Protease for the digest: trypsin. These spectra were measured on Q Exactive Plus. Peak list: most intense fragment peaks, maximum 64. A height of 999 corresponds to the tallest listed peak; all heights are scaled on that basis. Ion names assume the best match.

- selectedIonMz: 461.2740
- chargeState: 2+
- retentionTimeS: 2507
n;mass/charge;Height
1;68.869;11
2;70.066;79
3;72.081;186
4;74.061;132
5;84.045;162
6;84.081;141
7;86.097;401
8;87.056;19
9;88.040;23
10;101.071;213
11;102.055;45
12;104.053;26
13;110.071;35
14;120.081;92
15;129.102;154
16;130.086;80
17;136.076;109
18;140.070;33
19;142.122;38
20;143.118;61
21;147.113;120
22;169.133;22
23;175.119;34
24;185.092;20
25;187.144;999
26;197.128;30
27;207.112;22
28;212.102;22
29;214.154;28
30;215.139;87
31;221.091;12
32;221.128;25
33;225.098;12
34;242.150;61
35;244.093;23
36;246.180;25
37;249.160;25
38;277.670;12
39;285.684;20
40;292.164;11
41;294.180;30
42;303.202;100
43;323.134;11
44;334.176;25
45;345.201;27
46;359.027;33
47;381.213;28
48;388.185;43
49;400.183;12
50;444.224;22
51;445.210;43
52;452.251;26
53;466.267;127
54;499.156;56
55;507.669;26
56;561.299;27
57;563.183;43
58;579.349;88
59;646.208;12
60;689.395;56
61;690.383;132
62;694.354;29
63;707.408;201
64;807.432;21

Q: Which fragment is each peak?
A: y1 (147.113), y2 (246.180), y3 (303.202), y4 (466.267), y5 (579.349), y6 (707.408), b2 (215.139), y1-H2O (129.102), y1-NH3 (130.086), y6-NH3 (690.383), b2-H2O (197.128), a1 (74.061), a2 (187.144), internal IQ-CO (214.154), internal YG (221.091), internal IQ (242.150), internal LYG (334.176), imm V (72.081), imm Q-NH3 (84.045), imm K-NH3 (84.081), imm L/I (86.097), imm Q (101.071), imm Y (136.076)

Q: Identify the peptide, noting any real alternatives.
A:
1. TIQLYGVK (confidence 99%)

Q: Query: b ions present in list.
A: b2.

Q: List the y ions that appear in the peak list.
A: y1, y2, y3, y4, y5 and y6.

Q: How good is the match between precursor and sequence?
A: Calculation gives m/z 461.2738, hence an error of +0.4 ppm.

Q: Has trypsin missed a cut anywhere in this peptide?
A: No missed cleavages.